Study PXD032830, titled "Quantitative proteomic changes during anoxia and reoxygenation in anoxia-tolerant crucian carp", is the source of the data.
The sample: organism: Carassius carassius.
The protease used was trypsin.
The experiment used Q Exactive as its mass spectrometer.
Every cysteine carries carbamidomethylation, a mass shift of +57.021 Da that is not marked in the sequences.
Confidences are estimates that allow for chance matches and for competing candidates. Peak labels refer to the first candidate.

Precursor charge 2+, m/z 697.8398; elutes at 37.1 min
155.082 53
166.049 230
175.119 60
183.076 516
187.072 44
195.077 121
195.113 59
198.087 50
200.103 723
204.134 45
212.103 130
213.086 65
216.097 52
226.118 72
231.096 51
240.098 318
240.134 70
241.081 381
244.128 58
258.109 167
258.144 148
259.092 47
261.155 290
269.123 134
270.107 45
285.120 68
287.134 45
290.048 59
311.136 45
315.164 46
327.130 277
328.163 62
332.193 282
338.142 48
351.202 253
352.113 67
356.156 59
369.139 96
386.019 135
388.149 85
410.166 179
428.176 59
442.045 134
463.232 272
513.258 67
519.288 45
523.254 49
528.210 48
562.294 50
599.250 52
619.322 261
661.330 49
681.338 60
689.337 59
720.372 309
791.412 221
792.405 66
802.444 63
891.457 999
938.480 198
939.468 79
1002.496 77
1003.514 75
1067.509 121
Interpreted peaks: 261.155 y2, 332.193 y3, 463.232 y4, 562.294 y5, 619.322 y6, 720.372 y7, 791.412 y8, 938.480 y9, 1067.509 y10, 200.103 b2, 328.163 b3, 244.128 y2-NH3, 315.164 y3-NH3, 183.076 b2-NH3, 311.136 b3-NH3, 689.337 prec-NH3^2, 240.134 int(TGV-H2O), 258.144 int(TGV)
Suggested sequence: AQQEFATGVMANK, probability 0.99
Molecular formula: C59H95N17O20S; Calculated monoisotopic mass: 1393.6660 Da; Error: -0.7 ppm; Backbone bonds with an ion: 10 of 12; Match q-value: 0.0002; Order taken from the database: A1-Q2, N12-K13